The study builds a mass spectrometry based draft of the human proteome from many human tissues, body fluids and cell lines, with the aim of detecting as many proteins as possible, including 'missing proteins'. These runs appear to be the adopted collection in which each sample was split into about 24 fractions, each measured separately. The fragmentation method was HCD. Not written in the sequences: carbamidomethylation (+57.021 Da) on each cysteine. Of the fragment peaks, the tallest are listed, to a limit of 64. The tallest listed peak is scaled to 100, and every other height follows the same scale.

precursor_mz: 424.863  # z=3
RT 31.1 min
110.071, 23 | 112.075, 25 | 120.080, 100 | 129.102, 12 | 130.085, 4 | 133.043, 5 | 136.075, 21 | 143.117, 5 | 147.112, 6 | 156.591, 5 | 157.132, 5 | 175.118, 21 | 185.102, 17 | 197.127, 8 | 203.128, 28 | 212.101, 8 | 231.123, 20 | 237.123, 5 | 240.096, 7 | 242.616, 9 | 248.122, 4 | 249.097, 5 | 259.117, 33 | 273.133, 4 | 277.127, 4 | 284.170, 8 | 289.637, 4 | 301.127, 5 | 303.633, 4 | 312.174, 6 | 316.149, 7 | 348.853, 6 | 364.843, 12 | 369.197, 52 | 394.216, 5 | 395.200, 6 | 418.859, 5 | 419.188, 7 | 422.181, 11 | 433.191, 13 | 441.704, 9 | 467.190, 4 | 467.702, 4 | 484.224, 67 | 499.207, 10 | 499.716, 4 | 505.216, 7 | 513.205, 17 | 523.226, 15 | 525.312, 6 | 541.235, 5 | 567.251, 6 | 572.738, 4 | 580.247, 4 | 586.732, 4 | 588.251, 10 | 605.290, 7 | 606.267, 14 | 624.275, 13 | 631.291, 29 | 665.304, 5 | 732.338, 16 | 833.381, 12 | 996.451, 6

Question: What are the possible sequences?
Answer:
1. (ac)-PHYTTFDGHR: 0.99

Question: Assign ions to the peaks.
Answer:
110.07,Imm-H
112.08,a1
120.08,Imm-F
136.08,Imm-Y
156.59,y2++
175.12,y1
185.10,y3++
242.62,y4++
259.12,b2-H2O
273.13,int. HY-CO
277.13,b2
301.13,int. HY
312.17,y2
316.15,y5++
369.20,y3
418.86,precursor-H2O+++
419.19,precursor-NH3+++
422.18,b3-H2O
484.22,y4
523.23,b4-H2O
541.24,b4
567.25,y9++
624.28,b5-H2O
631.29,y5
732.34,y6
833.38,y7
996.45,y8